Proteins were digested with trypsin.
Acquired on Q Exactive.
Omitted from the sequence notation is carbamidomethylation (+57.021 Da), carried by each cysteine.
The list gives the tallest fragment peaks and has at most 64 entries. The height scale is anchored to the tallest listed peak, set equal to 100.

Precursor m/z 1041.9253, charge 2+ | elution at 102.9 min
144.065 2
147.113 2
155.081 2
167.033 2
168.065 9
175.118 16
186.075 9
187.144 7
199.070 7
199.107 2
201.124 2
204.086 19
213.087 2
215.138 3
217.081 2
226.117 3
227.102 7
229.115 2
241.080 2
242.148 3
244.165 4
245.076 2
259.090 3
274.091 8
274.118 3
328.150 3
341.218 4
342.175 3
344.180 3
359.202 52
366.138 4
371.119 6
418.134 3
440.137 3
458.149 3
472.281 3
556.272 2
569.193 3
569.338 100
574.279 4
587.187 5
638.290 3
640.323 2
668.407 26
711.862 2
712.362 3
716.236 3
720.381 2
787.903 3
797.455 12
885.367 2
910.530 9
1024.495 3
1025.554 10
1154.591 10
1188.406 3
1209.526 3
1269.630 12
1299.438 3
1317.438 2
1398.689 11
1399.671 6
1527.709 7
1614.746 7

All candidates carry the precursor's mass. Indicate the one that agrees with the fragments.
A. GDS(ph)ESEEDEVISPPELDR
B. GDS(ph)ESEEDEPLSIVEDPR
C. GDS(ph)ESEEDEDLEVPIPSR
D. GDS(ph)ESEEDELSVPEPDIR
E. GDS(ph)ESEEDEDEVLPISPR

Answer: C
Matched b and y ion counts: 7 for A, 7 for B, 13 for C, 7 for D and 11 for E.

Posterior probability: 90%
Runners-up: GDSES(ph)EEDEDLEVPIPSR - 5%
Fragment assignments (first sequence): 175.118 -> y1, 199.070 -> int(ES-H2O), 201.124 -> int(DL-CO), 217.081 -> int(ES), 229.115 -> int(DL), 241.080 -> int(EE-H2O), 245.076 -> int(ED), 259.090 -> int(EE), 342.175 -> y3-NH3, 359.202 -> y3, 371.119 -> b4-H3PO4, 458.149 -> b5-H3PO4, 472.281 -> y4, 569.338 -> y5, 587.187 -> b6-H3PO4, 668.407 -> y6, 716.236 -> b7-H3PO4, 797.455 -> y7, 910.530 -> y8, 1025.554 -> y9, 1154.591 -> y10, 1188.406 -> b11-H3PO4, 1269.630 -> y11, 1317.438 -> b12-H3PO4, 1398.689 -> y12, 1527.709 -> y13, 1614.746 -> y14